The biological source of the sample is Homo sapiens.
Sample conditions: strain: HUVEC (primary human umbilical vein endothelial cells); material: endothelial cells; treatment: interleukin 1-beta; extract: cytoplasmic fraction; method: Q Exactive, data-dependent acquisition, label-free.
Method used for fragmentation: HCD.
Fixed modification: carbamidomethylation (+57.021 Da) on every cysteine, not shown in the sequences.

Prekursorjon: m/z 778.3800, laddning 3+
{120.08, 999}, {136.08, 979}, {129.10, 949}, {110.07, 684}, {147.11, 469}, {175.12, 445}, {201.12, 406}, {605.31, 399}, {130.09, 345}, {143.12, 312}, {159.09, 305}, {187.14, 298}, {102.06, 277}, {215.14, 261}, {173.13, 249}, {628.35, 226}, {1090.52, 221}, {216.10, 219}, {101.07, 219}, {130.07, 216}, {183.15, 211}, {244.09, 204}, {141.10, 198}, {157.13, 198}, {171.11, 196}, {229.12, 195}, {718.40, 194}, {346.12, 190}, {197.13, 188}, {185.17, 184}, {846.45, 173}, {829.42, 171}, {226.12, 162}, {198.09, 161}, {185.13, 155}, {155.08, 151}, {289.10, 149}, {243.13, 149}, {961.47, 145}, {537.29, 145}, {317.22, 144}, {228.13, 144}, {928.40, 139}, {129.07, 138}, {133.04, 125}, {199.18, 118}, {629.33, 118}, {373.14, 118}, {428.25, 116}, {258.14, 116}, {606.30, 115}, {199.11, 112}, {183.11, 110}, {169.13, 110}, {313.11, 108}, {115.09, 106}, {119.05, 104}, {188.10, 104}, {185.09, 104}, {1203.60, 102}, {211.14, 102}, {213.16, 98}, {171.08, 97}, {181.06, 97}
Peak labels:
101.07  Imm-Q
102.06  Imm-E
129.10  y1-H2O
130.09  y1-NH3
133.04  Imm-C(cam)
147.11  y1
188.10  a2
198.09  b2-H2O
216.10  b2
313.11  b3-H2O
317.22  y3
346.12  int CQG
373.14  int EDQ
428.25  y4-NH3
605.31  y5
718.40  y6
829.42  y7-NH3
846.45  y7
928.40  b9-H2O
961.47  y8
1090.52  y9
1203.60  y10
Candidate: NTDNTLGTEIAIEDQICQGLK, 0.90
PTMs: only the fixed ones | Chemical formula: C96H161N27O38S | Monoisotopic mass: 2332.1217 Da | Error: -1.5 ppm | Matched intensity: 35% | Bond coverage: 9 of 20 | Protein's organism: Homo sapiens | Neutral mass: 2332.118 Da